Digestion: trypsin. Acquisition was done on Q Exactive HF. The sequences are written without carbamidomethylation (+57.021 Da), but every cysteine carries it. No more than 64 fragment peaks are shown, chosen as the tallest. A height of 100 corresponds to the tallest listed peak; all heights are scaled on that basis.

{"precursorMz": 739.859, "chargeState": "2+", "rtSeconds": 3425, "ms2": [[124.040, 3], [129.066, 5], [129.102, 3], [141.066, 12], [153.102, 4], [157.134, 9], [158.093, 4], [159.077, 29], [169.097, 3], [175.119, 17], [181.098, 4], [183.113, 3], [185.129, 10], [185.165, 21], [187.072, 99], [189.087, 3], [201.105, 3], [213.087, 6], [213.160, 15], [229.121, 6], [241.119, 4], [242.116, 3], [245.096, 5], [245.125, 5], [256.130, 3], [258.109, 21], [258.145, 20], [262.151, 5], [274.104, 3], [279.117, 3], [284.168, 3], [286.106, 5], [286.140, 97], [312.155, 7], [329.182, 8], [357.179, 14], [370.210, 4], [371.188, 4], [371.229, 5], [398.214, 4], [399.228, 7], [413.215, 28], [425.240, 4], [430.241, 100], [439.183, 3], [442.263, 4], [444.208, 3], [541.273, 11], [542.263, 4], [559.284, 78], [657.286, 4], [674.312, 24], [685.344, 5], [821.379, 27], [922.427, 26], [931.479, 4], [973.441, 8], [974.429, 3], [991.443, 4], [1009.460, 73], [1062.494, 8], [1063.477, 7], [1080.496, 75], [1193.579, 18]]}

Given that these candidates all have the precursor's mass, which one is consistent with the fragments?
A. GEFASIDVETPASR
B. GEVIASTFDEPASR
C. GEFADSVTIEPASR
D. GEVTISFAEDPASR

Option B. Matched b and y ions by option: 4 for A, 13 for B, 5 for C and 7 for D.

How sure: 99%
Assignments: {"int IA-CO": 157.134, "y1-NH3": 158.093, "a2": 159.077, "int PA": 169.097, "y1": 175.119, "int IA": 185.129, "int VI-CO": 185.165, "b2": 187.072, "int ST": 189.087, "int VI": 213.160, "int EV": 229.121, "y2-NH3": 245.125, "int PAS": 256.130, "a3": 258.145, "y2": 262.151, "b3": 286.140, "a4": 371.229, "b4": 399.228, "y4-NH3": 413.215, "y4": 430.241, "y5-H2O": 541.273, "y5-NH3": 542.263, "y5": 559.284, "y6-NH3": 657.286, "y6": 674.312, "y7": 821.379, "y8": 922.427, "y9-H2O": 991.443, "y9": 1009.460, "y10-H2O": 1062.494, "y10-NH3": 1063.477, "y10": 1080.496, "y11": 1193.579}